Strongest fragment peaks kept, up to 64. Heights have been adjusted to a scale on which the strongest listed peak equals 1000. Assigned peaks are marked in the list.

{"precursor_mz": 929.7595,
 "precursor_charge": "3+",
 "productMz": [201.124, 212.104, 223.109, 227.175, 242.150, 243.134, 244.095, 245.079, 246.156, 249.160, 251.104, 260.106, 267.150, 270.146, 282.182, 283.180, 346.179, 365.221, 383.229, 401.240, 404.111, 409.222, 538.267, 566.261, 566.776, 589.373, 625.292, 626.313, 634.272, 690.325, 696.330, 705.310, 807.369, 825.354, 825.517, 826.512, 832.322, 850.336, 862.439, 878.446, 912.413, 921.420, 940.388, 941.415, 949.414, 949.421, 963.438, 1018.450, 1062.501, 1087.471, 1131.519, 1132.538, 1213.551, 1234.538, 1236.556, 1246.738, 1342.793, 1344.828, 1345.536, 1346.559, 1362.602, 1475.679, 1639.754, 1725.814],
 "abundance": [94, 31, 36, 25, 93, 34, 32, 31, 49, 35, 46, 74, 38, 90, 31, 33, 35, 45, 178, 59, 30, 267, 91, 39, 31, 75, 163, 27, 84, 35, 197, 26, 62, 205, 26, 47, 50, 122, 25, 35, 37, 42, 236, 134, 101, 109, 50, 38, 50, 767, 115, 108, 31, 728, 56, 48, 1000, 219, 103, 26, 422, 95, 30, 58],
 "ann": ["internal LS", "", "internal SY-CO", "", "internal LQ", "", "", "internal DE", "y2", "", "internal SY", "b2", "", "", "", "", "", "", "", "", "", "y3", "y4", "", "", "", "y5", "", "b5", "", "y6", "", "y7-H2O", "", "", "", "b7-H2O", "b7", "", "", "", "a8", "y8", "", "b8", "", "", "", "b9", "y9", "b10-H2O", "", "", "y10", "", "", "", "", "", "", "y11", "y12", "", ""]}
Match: VC[+57.0215]C[+57.0215]TLSEVLSYLQFFDEASEYAR, secure
Theoretical neutral mass: 2786.2568 Da
Intensity explained: 55%
Bond coverage: 15 of 22
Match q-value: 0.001
Residues the ladder does not order: V1-C2, C3-L5, S6-E7, S10-Y11, D16-E17, A22-R23

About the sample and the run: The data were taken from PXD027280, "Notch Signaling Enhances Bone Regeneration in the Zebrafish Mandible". The specimen is from Danio rerio. Recorded for this sample: material: regenerating mandible tissue. Protease used: trypsin. The mass spectrometer was Q Exactive HF. The peak lists were processed by MaxQuant, which moves fragments of known charge to their 1+ m/z.